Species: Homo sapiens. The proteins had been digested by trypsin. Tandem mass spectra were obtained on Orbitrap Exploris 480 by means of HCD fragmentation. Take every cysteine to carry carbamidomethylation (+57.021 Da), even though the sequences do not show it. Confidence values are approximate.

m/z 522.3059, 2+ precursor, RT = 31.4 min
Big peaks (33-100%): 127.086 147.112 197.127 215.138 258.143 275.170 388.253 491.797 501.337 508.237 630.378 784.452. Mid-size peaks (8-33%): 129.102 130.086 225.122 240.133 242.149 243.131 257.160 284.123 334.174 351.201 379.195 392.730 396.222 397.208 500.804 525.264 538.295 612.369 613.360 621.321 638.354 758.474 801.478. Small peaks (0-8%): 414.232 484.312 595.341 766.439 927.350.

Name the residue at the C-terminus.
K (lysine).

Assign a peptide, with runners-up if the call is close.
  ELK[Carbamyl]ELIQK (90%)

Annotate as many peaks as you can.
y(1)-H2O (129.102), y(1)-NH3 (130.086), y(1) (147.112), a(2) (215.138), b(2)-H2O (225.122), int(IQ) (242.149), b(2) (243.131), y(2)-H2O (257.160), y(2)-NH3 (258.143), y(2) (275.170), y(3) (388.253), y(6)-NH3^2 (392.730), b(3)-H2O (396.222), b(3)-NH3 (397.208), b(3) (414.232), y(4)-NH3 (484.312), y(4) (501.337), b(4)-H2O (525.264), y(5)-H2O (612.369), y(5) (630.378), y(6)-NH3 (784.452), y(6) (801.478)